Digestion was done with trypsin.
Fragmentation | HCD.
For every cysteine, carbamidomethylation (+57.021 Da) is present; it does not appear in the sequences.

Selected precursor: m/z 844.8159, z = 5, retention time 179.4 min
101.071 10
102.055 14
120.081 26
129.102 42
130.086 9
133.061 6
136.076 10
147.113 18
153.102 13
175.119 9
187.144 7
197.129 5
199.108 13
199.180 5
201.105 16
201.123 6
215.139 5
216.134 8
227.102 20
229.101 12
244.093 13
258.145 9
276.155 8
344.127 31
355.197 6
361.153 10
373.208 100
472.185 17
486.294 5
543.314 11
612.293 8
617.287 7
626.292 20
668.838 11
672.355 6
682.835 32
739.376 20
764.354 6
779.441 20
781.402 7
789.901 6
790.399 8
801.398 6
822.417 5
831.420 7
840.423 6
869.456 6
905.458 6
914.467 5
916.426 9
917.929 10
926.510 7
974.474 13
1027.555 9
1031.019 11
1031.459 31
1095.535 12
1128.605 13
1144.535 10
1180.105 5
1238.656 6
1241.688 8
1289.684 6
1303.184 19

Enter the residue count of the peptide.
Number of residues: 37.

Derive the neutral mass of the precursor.
Neutral mass = 5 × (m/z − 1.00728) = 4219.043 Da.

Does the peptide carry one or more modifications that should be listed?
No, nothing to report.

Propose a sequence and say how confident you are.
- KALDRCSEGSFLLTTFPRPVTVEPMDQLDDEEGLPEK (0.99)

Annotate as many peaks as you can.
- y1, 147.113
- y2, 276.155
- y3, 373.208
- y4, 486.294
- y5, 543.314
- y6, 672.355
- y7, 801.398
- y8, 916.426
- y9, 1031.459
- y10, 1144.535
- b7, 831.420
- b11++, 626.292
- b12++, 682.835
- b13++, 739.376
- b14++, 789.901
- b15++, 840.423
- b22++, 1238.656
- b23++, 1303.184
- y1-H2O, 129.102
- y1-NH3, 130.086
- y2-H2O, 258.145
- y3-H2O, 355.197
- b11-H2O++, 617.287
- b21-H2O++, 1180.105
- internal LT-CO, 187.144
- internal PV, 197.129
- internal EP-CO, 199.108
- internal PM-CO, 201.105
- internal VT, 201.123
- internal LT, 215.139
- internal EP, 227.102
- internal PM, 229.101
- internal DQ, 244.093
- internal PMD, 344.127
- internal PMDQ, 472.185
- Q immonium, 101.071
- E immonium, 102.055
- F immonium, 120.081
- b14++ isotope, 790.399

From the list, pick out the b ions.
b7, b11, b12, b13, b14, b15, b22 and b23.

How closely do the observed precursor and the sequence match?
Error -0.5 ppm vs. calculated m/z 844.8163.